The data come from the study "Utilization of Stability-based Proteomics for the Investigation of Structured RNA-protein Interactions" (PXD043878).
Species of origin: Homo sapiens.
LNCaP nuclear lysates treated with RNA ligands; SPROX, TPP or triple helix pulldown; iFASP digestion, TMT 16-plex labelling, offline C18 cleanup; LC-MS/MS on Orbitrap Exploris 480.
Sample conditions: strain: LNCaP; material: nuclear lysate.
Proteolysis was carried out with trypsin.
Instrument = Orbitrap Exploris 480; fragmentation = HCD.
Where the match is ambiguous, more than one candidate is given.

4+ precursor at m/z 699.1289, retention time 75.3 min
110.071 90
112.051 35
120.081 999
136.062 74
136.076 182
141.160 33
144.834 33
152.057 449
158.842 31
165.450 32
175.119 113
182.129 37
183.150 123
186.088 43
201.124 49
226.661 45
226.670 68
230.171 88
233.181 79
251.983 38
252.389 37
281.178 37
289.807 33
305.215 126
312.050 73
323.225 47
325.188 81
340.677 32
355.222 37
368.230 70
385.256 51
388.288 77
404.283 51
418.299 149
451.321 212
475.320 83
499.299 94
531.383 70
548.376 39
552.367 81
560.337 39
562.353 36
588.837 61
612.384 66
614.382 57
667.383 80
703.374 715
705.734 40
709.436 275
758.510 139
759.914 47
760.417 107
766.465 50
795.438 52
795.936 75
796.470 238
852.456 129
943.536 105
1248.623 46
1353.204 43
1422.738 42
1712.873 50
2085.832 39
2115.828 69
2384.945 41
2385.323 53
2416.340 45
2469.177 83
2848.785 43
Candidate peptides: {"(tmtpro)-GLPFRATENDIANFFSPLNPIR": "confident"}
Modified residues: a TMTpro tag on the N-terminus; Formula: C122[13C]7H198N32[15N]2O35; Precursor mass error: -2.5 ppm; Protein match: Heterogeneous nuclear ribonucleoprotein H3 (HNRNPH3, P31942); Species: Homo sapiens; Stretches of unproven order: G1-L2, P3-E8, N9-D10, P20-I21
Marked peaks:
120.081: imm. F
175.119: y1
186.088: internal-AN
305.215: tag ion
325.188: internal-PLN
355.222: y6²⁺
368.230: y3-NH3
385.256: y3
475.320: b2
499.299: y4
588.837: b8²⁺
612.384: y5
703.374: b10²⁺
709.436: y6
759.914: b11²⁺
795.438: b12²⁺
795.936: b12²⁺ isotope
796.470: y7
852.456: b13²⁺
943.536: y8